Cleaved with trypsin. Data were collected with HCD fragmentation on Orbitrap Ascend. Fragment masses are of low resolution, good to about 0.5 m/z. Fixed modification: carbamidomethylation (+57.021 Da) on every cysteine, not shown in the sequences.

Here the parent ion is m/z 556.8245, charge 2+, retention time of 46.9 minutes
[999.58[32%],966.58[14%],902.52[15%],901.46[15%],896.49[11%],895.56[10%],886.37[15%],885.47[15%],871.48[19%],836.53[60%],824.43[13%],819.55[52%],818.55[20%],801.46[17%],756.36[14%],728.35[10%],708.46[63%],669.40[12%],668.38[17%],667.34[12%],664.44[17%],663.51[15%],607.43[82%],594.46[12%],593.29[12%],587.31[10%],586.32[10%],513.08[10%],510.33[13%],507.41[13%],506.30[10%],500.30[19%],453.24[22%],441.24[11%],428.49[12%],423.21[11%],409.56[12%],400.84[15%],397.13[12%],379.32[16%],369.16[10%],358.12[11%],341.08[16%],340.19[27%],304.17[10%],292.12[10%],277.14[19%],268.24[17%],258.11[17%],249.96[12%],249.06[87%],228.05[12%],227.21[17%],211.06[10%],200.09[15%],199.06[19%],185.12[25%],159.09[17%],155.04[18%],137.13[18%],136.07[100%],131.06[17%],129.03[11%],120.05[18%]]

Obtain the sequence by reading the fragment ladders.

The precursor at m/z 556.8245 with charge 2+ has a neutral mass of 1111.634 Da.

Reading the y ions from the C-terminus, with water plus a proton (19.018) as the start:
y ion 155.04: +136.02 = unidentified residues
y ion 268.24: +113.20 = L/I
y ion 397.13: +128.89 = E
y ion 510.33: +113.20 = L/I
y ion 607.43: +97.10 = P
y ion 708.46: +101.03 = T
y ion 836.53: +128.07 = K/Q
y ion 999.58: +163.05 = Y
From: last y ion; to: whole peptide (MH+); difference: 113.06 = L/I

b-ion series, N-terminus onward, starting at 1.007 (a proton):
b2 277.14: +276.13 = a gap that could be E + F, or E + M(+15.99), or L/I + Y
b4 506.30: +229.16 = a gap that could be D + N, or K/Q + T

Together the steps give LY(K/Q)TPLEL(136.02 Da), with each open stretch written as its mass. L stands for leucine or isoleucine, which have the same mass.

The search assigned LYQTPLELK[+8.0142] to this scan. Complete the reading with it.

The gap of 136.02 is K[+8.0142], calculated 136.109.
Whole peptide: calculated 1111.637 Da, measured 1111.634.

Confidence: confident
Fragment matches: 136.07 immonium Y, 155.04 y1, 249.06 a2, 268.24 y2, 277.14 b2, 397.13 y3, 500.30 y8 2+, 506.30 b4, 510.33 y4, 586.32 b5-NH3, 607.43 y5, 708.46 y6, 818.55 y7-H2O, 836.53 y7, 999.58 y8